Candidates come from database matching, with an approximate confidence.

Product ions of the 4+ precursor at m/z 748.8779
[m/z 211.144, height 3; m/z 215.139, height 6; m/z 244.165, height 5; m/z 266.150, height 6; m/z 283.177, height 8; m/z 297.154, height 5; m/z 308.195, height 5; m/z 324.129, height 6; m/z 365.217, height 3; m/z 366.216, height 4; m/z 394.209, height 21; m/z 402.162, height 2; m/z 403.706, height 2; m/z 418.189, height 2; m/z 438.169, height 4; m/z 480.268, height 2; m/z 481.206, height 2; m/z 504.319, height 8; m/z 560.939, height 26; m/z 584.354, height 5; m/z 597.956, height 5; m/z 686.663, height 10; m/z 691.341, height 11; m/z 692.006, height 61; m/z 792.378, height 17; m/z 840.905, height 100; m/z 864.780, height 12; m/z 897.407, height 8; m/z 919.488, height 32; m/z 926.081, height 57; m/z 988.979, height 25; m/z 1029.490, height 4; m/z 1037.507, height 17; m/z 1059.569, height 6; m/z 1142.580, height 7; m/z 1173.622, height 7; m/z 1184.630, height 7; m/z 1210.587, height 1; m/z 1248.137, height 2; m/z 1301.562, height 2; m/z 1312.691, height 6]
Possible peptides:
1. GEGTGPPLPLPPAQPGAEGGGDRGAGDRPSPK 90%
Modifications: none
Molecular formula: C127H202N40O44
Mass error: +0.9 ppm
Share of listed intensity explained: 70%
Cleavages seen: 9 of 31
Taxon: Mus musculus
Measured neutral mass: 2991.482 Da
Order not fixed by the main ion series: G1-G5, P6-L8, P9-L10, P12-A13, G16-D27, R28-S30, P31-K32
Explained peaks:
y18^2: 840.905
y22^3: 692.006
b10: 919.488
y18^3: 560.939
y21^2: 988.979
int. PPAQ: 394.209
y22^2: 1037.507
y17^2: 792.378
b8-H2O: 691.341
y24^2: 1142.580
b13: 1184.630
b14: 1312.691
int. PPA: 266.150
y2: 244.165
y5: 584.354
int. PPL: 308.195
int. PAQ: 297.154
int. PL: 211.144
int. GPPL: 365.217
b6-H2O: 481.206
b5: 402.162

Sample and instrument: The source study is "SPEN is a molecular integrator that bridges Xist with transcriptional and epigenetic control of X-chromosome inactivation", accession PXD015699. The sample material stems from Mus musculus. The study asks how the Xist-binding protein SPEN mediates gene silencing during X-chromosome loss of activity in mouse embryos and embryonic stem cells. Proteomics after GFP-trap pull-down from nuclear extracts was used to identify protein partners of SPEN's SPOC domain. Proteolytic enzyme: trypsin. Data were collected with HCD fragmentation on Q Exactive HF-X.